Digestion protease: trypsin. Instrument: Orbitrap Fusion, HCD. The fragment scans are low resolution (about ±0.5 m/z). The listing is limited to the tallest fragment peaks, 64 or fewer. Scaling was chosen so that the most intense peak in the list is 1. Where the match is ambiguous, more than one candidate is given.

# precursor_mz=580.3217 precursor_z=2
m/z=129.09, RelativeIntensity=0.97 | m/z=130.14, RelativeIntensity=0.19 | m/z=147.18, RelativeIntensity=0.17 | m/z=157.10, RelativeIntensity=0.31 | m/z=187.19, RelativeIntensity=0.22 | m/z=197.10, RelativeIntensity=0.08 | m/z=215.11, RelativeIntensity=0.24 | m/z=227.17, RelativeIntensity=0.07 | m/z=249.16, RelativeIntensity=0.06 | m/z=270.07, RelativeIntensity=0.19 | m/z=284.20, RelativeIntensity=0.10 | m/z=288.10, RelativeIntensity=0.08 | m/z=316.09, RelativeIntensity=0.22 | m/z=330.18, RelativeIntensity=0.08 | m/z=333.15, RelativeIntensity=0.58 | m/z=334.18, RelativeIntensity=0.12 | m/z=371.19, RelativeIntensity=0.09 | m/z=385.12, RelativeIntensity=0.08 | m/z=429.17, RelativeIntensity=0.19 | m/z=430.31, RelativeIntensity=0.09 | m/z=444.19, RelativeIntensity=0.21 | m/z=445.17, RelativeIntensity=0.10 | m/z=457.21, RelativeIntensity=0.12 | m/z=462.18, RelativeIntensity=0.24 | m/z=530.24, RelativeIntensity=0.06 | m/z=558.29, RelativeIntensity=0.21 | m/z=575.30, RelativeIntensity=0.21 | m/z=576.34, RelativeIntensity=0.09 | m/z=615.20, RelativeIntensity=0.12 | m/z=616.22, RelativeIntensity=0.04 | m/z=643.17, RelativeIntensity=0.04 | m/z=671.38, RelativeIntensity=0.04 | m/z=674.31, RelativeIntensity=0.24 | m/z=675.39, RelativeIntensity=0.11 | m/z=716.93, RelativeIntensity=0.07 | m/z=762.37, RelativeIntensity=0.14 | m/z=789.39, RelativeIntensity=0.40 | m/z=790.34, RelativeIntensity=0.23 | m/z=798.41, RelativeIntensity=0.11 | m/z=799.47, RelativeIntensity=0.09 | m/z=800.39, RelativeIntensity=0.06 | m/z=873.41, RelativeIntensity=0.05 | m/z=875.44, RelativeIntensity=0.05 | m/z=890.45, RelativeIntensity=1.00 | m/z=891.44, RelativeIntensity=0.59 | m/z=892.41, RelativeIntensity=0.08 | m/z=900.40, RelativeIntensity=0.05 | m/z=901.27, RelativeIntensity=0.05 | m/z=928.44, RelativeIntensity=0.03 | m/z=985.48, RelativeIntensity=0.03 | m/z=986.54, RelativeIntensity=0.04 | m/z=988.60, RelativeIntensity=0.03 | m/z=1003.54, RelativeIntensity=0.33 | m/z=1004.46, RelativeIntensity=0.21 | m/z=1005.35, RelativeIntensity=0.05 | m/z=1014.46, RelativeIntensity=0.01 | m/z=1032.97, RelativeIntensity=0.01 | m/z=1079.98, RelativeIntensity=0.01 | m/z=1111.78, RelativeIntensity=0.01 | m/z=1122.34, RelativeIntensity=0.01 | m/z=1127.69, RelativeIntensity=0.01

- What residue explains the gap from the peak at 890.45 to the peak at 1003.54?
  The interval measures 113.09 and matches leucine or isoleucine (L/I), residue mass 113.08.

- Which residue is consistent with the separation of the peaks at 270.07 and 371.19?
  Observed difference: 101.12. Matching residue: threonine (T). Residue mass: 101.05.

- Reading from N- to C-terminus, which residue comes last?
  K (lysine).

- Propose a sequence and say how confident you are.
  GVITDVIEWK (confident)

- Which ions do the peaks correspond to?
    129.09 a2
  147.18 y1
  157.10 b2
  270.07 b3
  316.09 y2-NH3
  333.15 y2
  371.19 b4
  444.19 y3-H2O
  462.18 y3
  558.29 y4-NH3
  575.30 y4
  576.34 y4 isotope
  674.31 y5
  675.39 y5 isotope
  789.39 y6
  790.34 y6 isotope
  873.41 y7-NH3
  890.45 y7
  891.44 y7 isotope
  986.54 y8-NH3
  1003.54 y8
  1004.46 y8 isotope

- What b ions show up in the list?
  b2, b3 and b4.

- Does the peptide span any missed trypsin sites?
  Missed sites: 0.